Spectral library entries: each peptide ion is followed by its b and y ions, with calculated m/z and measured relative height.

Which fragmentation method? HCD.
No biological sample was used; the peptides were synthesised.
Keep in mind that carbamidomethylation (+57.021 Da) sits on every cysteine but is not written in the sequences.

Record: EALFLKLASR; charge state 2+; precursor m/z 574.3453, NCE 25
314.17 50 b3
417.76 50 y7^2
446.27 50 y4
474.31 100 y8^2
687.45 100 y6
834.52 100 y7

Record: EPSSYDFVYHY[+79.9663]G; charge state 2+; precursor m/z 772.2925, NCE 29
227.10 2 b2
319.07 3 y2
456.13 48 y3
572.21 2 y8^2
619.19 65 y4
707.77 16 y11^2
718.26 37 y5
865.33 52 y6
980.35 100 y7
1143.42 48 y8
1230.45 19 y9
1317.48 26 y10

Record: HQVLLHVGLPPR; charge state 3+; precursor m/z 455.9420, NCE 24
175.12 3 y1
266.12 12 b2
272.17 2 y2
319.70 3 y6^2
364.71 100 b6^2
369.22 29 y3
388.23 13 y7^2
414.25 29 b7^2
442.76 22 b8^2
444.77 3 y8^2
478.28 7 b4
482.31 7 y4
499.30 13 b9^2
501.32 2 y9^2
539.33 97 y5
550.85 21 y10^2
591.36 39 b5
614.88 15 y11^2
638.40 42 y6
728.42 11 b6
775.46 6 y7
888.54 2 y8
1001.63 1 y9

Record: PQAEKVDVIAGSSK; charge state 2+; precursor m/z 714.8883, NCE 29
147.11 47 y1
226.12 46 b2
234.14 53 y2
297.16 14 b3
321.18 38 y3
378.20 91 y4
426.20 11 b4
449.24 100 y5
490.77 12 b9^2
554.29 18 b5
562.32 37 y6
661.39 51 y7
768.39 40 b7
776.41 20 y8
867.46 57 b8
875.48 39 y9
980.54 68 b9
1051.58 38 b10
1282.66 13 b13